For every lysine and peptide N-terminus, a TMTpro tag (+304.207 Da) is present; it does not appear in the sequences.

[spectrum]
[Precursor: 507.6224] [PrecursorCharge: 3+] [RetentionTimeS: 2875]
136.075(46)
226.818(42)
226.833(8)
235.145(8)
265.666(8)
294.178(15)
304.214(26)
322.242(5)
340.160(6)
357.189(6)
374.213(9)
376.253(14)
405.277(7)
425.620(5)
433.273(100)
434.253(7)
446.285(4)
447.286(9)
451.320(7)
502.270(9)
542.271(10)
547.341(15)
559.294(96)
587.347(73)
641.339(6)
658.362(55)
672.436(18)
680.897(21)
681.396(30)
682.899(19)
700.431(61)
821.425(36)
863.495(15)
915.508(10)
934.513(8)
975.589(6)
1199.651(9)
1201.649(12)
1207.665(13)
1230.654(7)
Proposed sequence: QPGLYVGQQAR
Reliability: firm, 99%
Close rivals: none
Modified residues: only the fixed ones; Monoisotopic mass: 1519.8432 Da; Mass error: +1.4 ppm; Explained intensity: 64%; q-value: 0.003; Measured neutral mass: 1519.845 Da; Specificity: one end was not made by the enzyme; Order not fixed by the main ion series: P2-G3, Q9-R11
Peak assignments: b(1) = 433.273, y(5) = 559.294, b(3) = 587.347, b(4) = 700.431, y(6) = 658.362, immonium Y = 136.075, y(7) = 821.425, a(4) = 672.436, b(5) = 863.495, y(5)-NH3 = 542.271, y(3) = 374.213, y(4) = 502.270, y(8) = 934.513, a(1) = 405.277, y(6)-NH3 = 641.339, y(3)-NH3 = 357.189

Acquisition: Enzyme used for proteolysis: trypsin. Instrument of acquisition: Orbitrap Fusion Lumos.